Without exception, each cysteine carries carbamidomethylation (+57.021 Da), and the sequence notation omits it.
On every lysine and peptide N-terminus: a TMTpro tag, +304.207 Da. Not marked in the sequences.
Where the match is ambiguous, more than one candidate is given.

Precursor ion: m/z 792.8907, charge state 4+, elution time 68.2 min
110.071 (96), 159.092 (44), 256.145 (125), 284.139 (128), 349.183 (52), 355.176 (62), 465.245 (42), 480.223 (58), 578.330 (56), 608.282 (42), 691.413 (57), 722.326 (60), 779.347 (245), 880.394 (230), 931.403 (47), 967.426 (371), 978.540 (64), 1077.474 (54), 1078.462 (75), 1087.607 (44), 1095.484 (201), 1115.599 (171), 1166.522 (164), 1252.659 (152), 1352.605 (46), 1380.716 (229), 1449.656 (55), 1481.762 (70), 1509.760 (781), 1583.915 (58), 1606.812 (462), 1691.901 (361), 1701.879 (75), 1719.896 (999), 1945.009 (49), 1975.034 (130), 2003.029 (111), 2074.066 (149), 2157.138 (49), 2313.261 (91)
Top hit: CILTWHHQEPLPWAQSTGNQMSSR, high
PTMs: only the fixed ones
Theoretical neutral mass: 3167.5354 Da
Intensity explained: 95%
Protein's organism: Rattus norvegicus
Annotation: immonium H 110.07, immonium W 159.09, int(PW-CO) 256.15, int(PW) 284.14, y3 349.18, int(PWA) 355.18, b1 465.25, y4 480.22, b2 578.33, y5 608.28, b3 691.41, y6 722.33, y7 779.35, y8 880.39, y9 967.43, b5 978.54, y10-H2O 1077.47, y10-NH3 1078.46, a6 1087.61, y10 1095.48, b6 1115.60, y11 1166.52, b7 1252.66, y12 1352.61, b8 1380.72, y13 1449.66, a9 1481.76, b9 1509.76, b10 1606.81, a11 1691.90, b11-H2O 1701.88, b11 1719.90, a13 1975.03, b13 2003.03, b14 2074.07

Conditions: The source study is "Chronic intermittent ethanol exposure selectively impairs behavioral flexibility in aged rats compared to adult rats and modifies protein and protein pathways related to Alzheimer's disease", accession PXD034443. This sample is of Rattus norvegicus origin. The sample: material: hippocampus; time: young adult (8 weeks old at start); tmt mix: ethanol gavage and water gavage rats; fraction: 12. Protein digestion was performed with trypsin. What were the spectra measured on? Q Exactive HF.